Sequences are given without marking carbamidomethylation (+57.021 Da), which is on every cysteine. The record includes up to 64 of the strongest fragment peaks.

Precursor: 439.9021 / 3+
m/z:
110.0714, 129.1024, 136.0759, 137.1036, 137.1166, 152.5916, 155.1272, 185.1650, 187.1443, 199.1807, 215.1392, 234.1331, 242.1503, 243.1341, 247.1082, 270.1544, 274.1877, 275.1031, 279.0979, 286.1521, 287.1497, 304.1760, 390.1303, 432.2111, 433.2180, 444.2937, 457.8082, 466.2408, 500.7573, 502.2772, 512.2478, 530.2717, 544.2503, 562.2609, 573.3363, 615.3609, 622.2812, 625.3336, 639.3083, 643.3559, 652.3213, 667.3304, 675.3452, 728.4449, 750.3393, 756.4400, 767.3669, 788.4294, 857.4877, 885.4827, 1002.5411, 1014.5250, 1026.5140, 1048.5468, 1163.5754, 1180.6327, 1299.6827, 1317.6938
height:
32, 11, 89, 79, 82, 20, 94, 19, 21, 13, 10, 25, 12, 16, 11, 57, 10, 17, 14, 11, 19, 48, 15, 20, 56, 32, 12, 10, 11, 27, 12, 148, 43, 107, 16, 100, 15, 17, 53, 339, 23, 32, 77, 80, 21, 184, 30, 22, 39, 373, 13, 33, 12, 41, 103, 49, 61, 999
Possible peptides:
  HR[Label:13C(6)15N(4)]PELIEYDK[Label:13C(6)15N(2)] [99%]
Mods: a heavy SILAC label on R2 and a heavy SILAC label on K10; Theoretical neutral mass: 1316.6844 Da; Precursor error: +0.1 ppm; Backbone bonds with an ion: 8 of 9; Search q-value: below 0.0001; Source protein: Alpha-actinin-4 (ACTN4, O43707); Taxon: Homo sapiens; Neutral mass: 1316.684 Da
Ions assigned:
m/z 1317.6938: parent
m/z 885.4827: b7
m/z 643.3559: b5
m/z 756.4400: b6
m/z 530.2717: b4
m/z 562.2609: y4
m/z 1163.5754: b9
m/z 615.3609: a5
m/z 155.1272: y1
m/z 136.0759: imm Y
m/z 137.1166: y1-18
m/z 728.4449: a6
m/z 675.3452: y5
m/z 270.1544: y2
m/z 433.2180: y3
m/z 1180.6327: y9
m/z 304.1760: b2
m/z 544.2503: y4-18
m/z 1048.5468: b8
m/z 857.4877: a7
m/z 1014.5250: y8
m/z 110.0714: imm H
m/z 502.2772: a4
m/z 788.4294: y6
m/z 152.5916: b2^2
m/z 287.1497: b2-17
m/z 243.1341: int. EL
m/z 279.0979: int. YD
m/z 215.1392: int. EL-28

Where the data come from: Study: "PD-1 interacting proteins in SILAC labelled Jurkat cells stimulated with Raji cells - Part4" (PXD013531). Sample from Homo sapiens. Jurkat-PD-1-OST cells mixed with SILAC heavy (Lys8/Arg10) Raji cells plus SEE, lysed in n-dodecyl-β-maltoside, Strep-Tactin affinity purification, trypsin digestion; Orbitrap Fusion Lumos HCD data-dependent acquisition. Sample details: strain: Jurkat T cells with heavy-labelled Raji B cells; material: PD-1-OST affinity-purified complexes from cell lysate; extract: Strep-Tactin affinity purification. For digestion, trypsin was used. The mass spectrometer was Orbitrap Fusion Lumos. The software merged each recognised isotope cluster into one peak at charge 1.